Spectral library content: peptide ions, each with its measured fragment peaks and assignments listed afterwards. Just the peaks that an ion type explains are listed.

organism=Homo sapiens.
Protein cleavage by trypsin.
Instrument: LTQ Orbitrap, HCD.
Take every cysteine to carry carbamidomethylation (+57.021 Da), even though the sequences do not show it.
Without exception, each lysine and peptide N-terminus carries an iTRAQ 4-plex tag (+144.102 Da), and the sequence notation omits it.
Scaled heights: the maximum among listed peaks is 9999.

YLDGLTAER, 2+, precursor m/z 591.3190
112.0864|918 [imm. R-NH3]
136.0757|3060 [imm. Y]
145.1082|6137 [cleaved tag]
158.0919|2058 [y1-NH3]
175.1189|3128 [y1]
280.1779|920 [a1]
308.1732|1327 [b1]
476.2469|1936 [y4]
536.2849|5848 [b3]
593.3067|1091 [b4]
646.3520|9999 [y6]
761.3759|2972 [y7]
789.4261|869 [b6-H2O]
Reliability: very high